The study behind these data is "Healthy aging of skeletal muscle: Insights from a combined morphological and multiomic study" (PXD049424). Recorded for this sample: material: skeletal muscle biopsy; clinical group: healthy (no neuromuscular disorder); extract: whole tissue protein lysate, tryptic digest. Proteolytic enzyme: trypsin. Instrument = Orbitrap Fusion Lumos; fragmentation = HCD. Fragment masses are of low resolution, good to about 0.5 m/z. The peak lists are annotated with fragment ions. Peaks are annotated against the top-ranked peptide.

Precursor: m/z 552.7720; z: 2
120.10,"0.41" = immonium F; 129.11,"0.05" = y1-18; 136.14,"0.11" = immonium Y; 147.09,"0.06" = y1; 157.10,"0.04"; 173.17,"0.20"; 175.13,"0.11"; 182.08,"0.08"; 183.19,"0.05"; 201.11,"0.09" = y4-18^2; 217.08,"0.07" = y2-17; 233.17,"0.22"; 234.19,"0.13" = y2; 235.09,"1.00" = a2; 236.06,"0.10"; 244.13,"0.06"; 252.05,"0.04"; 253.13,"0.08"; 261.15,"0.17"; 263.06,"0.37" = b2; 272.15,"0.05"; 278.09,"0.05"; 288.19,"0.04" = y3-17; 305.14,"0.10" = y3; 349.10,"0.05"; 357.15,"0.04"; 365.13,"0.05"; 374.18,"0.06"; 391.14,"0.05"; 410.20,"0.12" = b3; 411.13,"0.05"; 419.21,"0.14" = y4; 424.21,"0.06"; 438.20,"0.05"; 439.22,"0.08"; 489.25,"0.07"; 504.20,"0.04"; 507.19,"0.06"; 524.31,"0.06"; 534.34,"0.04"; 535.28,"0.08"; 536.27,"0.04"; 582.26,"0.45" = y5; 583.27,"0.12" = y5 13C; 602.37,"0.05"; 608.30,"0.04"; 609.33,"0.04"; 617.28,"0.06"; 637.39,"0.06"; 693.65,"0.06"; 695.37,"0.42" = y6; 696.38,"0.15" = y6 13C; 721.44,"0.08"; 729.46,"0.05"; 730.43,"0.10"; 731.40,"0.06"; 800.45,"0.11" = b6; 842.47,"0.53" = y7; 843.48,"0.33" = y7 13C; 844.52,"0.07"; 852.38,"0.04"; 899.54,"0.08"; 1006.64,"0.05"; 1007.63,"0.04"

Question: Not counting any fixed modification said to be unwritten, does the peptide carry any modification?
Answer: No, none to report.

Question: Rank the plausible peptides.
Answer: DFFLYNASK (secure)

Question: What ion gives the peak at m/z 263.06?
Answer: m/z 263.06, ion b2, the first 2 residues (DF), charge 1+.

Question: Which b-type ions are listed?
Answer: b2, b3 and b6.